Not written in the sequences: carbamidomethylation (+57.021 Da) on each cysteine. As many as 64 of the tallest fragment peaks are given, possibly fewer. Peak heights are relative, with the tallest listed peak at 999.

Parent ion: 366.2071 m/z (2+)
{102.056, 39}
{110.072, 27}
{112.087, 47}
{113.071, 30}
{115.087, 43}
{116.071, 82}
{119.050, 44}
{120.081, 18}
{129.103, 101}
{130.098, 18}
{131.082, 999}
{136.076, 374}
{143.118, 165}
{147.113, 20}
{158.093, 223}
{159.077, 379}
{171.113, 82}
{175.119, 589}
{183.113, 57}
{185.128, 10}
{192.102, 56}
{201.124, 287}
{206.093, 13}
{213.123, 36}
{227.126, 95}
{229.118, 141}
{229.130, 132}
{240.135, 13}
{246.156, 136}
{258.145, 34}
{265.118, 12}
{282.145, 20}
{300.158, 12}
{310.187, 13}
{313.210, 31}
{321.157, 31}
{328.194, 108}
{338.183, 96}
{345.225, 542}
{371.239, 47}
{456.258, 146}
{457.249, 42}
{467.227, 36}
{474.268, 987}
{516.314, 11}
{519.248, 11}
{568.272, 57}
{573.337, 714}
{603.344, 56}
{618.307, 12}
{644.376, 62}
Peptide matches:
#1 SAVEVAR - almost certain
Modified residues: none
Theoretical neutral mass: 730.3974 Da
Explained intensity: 78%
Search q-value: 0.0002
Neutral mass: 730.400 Da
Order not fixed by the main ion series: none
Peak annotations: immonium E at 102.056 | immonium R-NH3 at 112.087 | a2 at 131.082 | int(AV-CO) at 143.118 | y1-NH3 at 158.093 | b2 at 159.077 | int(AV) at 171.113 | y1 at 175.119 | int(VE-CO) at 201.124 | int(VE) at 229.118 | y2-NH3 at 229.130 | b3-H2O at 240.135 | y2 at 246.156 | b3 at 258.145 | int(AVE-H2O) at 282.145 | int(AVE) at 300.158 | y3 at 345.225 | y4-H2O at 456.258 | y4 at 474.268 | y5 at 573.337 | y6 at 644.376

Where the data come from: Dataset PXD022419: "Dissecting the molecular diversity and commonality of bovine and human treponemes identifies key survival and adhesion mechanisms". Conditions of this sample: material: cell pellet. Digestion enzyme: trypsin. The instrument used was Q Exactive.